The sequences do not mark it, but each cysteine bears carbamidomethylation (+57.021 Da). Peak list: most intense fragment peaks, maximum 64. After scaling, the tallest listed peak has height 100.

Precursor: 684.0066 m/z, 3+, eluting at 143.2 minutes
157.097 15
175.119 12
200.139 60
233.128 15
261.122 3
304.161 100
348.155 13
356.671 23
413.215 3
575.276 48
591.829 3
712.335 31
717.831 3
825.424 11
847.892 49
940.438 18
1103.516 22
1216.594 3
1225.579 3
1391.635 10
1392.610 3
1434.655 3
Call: GVAKPYSMLYDLHGVDER [almost certain]
Modified residues: none
Theoretical neutral mass: 2048.9990 Da
Error: -0.5 ppm
Backbone bonds with an ion: 11 of 17
Measured neutral mass: 2048.998 Da
Labelled peaks: 157.097 is b2, 175.119 is y1, 200.139 is a3, 233.128 is internal-PY-CO, 261.122 is internal-PY, 304.161 is y2, 348.155 is y6-NH3²⁺, 356.671 is y6²⁺, 413.215 is y7²⁺, 575.276 is y5, 712.335 is y6, 717.831 is y12²⁺, 825.424 is y7, 847.892 is y14²⁺, 940.438 is y8, 1103.516 is y9, 1216.594 is y10, 1225.579 is b11, 1434.655 is y12

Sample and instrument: Sample organism: Pseudomonas putida KT2440. Recorded for this sample: strain: PaW85 (KT2440 isogenic); material: whole cells; genotype: wild type; medium: M9 glucose + casamino acids; time: mid-log phase. Protease: trypsin. Data were collected on LTQ Orbitrap XL.